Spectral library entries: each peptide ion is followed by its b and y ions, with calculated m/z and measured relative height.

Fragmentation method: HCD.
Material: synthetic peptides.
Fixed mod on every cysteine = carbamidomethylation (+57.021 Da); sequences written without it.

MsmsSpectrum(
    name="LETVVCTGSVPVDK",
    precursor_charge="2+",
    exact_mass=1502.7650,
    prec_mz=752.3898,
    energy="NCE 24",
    peak_mz=[147.1128, 243.1339, 262.1397, 344.1816, 361.2082, 443.2500, 458.2609, 481.7342, 531.2684, 542.3184, 557.3293, 580.8026, 631.3265, 644.3614, 695.8478, 701.3828, 702.3491, 802.4305, 860.4182, 947.4503, 962.4612, 1046.5187, 1061.5295, 1143.5714, 1160.5980, 1242.6399, 1261.6456, 1390.6882],
    ab=[32, 297, 106, 280, 19, 216, 999, 31, 91, 141, 56, 14, 154, 69, 19, 228, 17, 259, 27, 27, 784, 64, 699, 6, 138, 7, 208, 9],
    ann=["y1", "b2", "y2", "b3", "y3", "b4", "y4", "y9^2", "y10^2", "b5", "y5", "y11^2", "y12^2", "y6", "y13^2", "y7", "b6", "y8", "b8", "b9", "y9", "b10", "y10", "b11", "y11", "b12", "y12", "y13"]
)

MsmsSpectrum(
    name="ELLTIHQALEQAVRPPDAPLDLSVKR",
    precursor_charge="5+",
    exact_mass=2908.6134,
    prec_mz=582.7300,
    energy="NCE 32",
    peak_mz=[175.1190, 243.1339, 245.1608, 301.7029, 303.2139, 356.2180, 359.2163, 402.2823, 404.2312, 418.2372, 453.7558, 457.2657, 464.2847, 488.6158, 489.3144, 499.8033, 521.6386, 545.3176, 574.8192, 588.0038, 602.3984, 631.0181, 654.3695, 692.3918, 717.4254, 723.9012, 732.4201, 780.7643, 781.9543, 817.4728, 818.4590, 830.5094, 835.4672, 852.1415, 881.5021, 906.5043, 927.5622, 946.0234, 998.5993],
    ab=[230, 999, 103, 451, 82, 43, 91, 156, 17, 53, 73, 25, 567, 25, 529, 129, 28, 133, 31, 105, 311, 42, 97, 61, 579, 31, 88, 173, 117, 197, 74, 153, 182, 36, 140, 97, 95, 110, 31],
    ann=["y1", "b2", "y4^2", "y5^2", "y2", "b3", "y6^2", "y3", "y11^3", "b7^2", "b8^2", "b4", "y8^2", "y13^3", "y4", "y9^2", "y14^3", "y15^3", "b10^2", "y16^3", "y5", "y17^3", "y12^2", "y19^3", "y6", "b13^2", "y13^2", "y21^3", "y14^2", "y15^2", "y22^3", "y7", "b7", "y23^3", "y16^2", "b8", "y8", "y17^2", "y9"]
)

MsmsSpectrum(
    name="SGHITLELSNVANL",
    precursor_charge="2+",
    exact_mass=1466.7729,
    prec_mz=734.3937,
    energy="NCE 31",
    peak_mz=[132.1019, 246.1448, 282.1197, 317.1819, 369.6927, 395.2037, 416.2504, 426.2347, 469.7507, 496.2514, 526.7722, 576.3064, 609.3355, 611.8250, 617.3253, 668.8464, 738.3781, 851.4622, 938.4942, 1052.5371, 1151.6055, 1222.6426],
    ab=[120, 890, 389, 286, 60, 375, 48, 342, 158, 286, 404, 663, 311, 77, 36, 20, 999, 740, 384, 665, 448, 316],
    ann=["y1", "y2", "b3", "y3", "b7^2", "b4", "y4", "b8^2", "b9^2", "b5", "b10^2", "b11^2", "b6", "b12^2", "y6", "b13^2", "b7", "b8", "b9", "b10", "b11", "b12"]
)

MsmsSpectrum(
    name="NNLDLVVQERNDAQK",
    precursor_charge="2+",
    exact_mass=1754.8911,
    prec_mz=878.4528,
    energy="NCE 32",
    peak_mz=[147.1128, 229.0931, 275.1714, 342.1772, 346.2085, 457.2041, 461.2354, 570.2882, 575.2784, 593.8124, 650.3544, 669.3566, 707.8679, 731.3795, 764.4099, 821.4314, 860.4221, 988.4807, 1087.5491, 1181.6273, 1186.6174, 1299.7015, 1410.6971, 1414.7285, 1481.7343, 1527.8125, 1609.7928],
    ab=[124, 910, 42, 265, 202, 577, 37, 268, 47, 30, 234, 163, 85, 189, 132, 74, 326, 529, 999, 33, 638, 347, 323, 622, 144, 127, 42],
    ann=["y1", "b2", "y2", "b3", "y3", "b4", "y4", "b5", "y5", "y10^2", "y11^2", "b6", "y12^2", "y6", "y13^2", "y14^2", "y7", "y8", "y9", "b10", "y10", "y11", "b12", "y12", "b13", "y13", "b14"]
)